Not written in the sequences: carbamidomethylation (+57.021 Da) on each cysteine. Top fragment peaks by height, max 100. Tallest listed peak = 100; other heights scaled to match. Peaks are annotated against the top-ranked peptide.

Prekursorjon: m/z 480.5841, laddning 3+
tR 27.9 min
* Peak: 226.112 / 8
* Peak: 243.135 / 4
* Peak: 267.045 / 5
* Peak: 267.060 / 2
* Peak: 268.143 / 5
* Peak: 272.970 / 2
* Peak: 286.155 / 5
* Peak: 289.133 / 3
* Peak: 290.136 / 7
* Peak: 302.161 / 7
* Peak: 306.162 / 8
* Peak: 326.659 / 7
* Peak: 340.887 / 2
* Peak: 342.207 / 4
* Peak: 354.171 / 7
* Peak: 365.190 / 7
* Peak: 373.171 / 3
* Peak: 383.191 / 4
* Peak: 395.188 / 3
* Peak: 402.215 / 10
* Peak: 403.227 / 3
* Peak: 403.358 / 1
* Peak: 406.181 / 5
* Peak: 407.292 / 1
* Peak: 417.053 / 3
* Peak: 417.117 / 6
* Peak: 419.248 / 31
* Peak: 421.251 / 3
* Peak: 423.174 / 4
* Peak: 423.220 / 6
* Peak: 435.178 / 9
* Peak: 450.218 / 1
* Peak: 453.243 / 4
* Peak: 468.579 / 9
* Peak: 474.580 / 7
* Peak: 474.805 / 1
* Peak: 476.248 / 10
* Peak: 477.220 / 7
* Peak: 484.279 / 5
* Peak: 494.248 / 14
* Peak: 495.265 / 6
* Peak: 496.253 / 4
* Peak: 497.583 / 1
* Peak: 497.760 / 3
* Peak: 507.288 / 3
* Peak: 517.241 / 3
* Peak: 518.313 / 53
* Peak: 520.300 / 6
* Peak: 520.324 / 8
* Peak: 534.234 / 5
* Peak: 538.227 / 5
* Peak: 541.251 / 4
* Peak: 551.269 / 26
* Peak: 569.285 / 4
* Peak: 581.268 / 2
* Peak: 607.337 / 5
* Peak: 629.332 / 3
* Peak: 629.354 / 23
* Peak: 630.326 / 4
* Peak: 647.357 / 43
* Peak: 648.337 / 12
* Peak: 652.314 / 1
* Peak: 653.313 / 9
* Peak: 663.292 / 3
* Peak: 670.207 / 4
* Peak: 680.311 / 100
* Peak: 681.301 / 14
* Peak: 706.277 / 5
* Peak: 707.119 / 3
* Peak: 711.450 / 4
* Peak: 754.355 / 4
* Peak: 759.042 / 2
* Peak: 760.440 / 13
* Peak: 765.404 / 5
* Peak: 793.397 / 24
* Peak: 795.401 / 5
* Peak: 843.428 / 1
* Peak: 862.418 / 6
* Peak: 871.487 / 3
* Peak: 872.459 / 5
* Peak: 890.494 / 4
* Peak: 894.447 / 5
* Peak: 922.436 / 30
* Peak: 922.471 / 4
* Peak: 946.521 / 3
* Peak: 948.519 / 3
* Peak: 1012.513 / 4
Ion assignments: internal EL 243.135, b2-18 268.143, b2 286.155, y2-17 289.133, y2 306.162, y3-17 402.215, b3-17 406.181, y3 419.248, precursor-18^3 474.580, b4-17 477.220, b4 494.248, y4 518.313, b5 551.269, y10-17^2 569.285, y5-17 630.326, y5 647.357, a6 652.314, b6-17 663.292, b6 680.311, y6 760.440, a7 765.404, b7 793.397, y7-17 872.459, a8 894.447, b8 922.436
What it could be:
  ERHAGELEVIMR 99%
Elemental formula: C60H102N20O19S
Calculated mass: 1438.7351 Da
Mass error: -3.2 ppm
Explained intensity: 58%
Source protein: Phospho-2-dehydro-3-deoxyheptonate aldolase (CCNA_01463, A0A0H3C6M7)
Protein's organism: Caulobacter vibrioides
Order not shown by the fragments: E1-R2, H3-A4, M11-R12

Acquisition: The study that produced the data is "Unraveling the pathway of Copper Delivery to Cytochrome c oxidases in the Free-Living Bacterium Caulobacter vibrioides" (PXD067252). The sample was obtained from Caulobacter vibrioides NA1000. Recorded for this sample: strain: NA1000; material: whole cells. Enzymatic digestion was performed using trypsin. The data come from timsTOF Pro.